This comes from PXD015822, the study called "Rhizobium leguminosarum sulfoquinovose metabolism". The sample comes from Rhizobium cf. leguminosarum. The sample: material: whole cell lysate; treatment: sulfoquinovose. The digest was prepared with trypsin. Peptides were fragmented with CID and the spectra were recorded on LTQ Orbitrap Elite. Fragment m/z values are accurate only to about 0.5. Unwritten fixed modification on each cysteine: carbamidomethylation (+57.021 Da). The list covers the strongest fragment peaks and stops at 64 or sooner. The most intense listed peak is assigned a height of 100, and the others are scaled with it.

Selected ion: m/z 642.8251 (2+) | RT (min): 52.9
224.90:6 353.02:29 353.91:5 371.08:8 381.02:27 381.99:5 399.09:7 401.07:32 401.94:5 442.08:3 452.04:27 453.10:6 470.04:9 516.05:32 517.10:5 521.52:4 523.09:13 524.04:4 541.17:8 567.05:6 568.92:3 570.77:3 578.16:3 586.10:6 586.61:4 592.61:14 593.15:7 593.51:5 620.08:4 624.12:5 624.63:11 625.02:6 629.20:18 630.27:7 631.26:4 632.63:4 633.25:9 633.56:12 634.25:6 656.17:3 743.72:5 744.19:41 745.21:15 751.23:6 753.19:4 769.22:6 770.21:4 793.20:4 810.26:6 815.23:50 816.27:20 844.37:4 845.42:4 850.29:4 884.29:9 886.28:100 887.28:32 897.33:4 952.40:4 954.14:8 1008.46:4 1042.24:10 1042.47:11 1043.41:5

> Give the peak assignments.
ion	m/z
y3 +PER	401.07
y4 +D	516.05
y5 +I	629.20
y6 +D	744.19
y7 +A	815.23
y8 +A	886.28
y10 +GV	1042.47
y11++ +L	578.16
b4	399.09
b5 +A	470.04
b6 +A	541.17
b7 +D	656.17
b8 +I	769.22
b9 +D	884.29
b2-H2O	224.90
b4-H2O	381.02
b5-H2O	452.04
b6-H2O	523.09
b8-H2O	751.23
a4	371.08
a5	442.08
parent-H2O++	633.56
b4-H2O iso1	381.99
y3 iso1	401.94
y4 iso1	517.10
b6-H2O iso1	524.04
y5 iso1	630.27
y6 iso1	745.21
y7 iso1	816.27
y8 iso1	887.28
y10 iso1	1043.41

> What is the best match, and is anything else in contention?
ELGVAADIDPER
How sure: near certain
Lower-ranked matches: none

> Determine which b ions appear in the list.
b4, b5, b6, b7, b8 and b9.

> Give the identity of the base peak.
It is y8 at m/z 886.28: the last 8 residues (AADIDPER), charge 1+.

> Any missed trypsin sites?
It has none.

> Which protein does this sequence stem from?
NH(3)-dependent NAD(+) synthetase (nadE, A0A154IKJ2, Rhizobium leguminosarum), residues 14 to 25 (not unique: other genes encoding it, 1).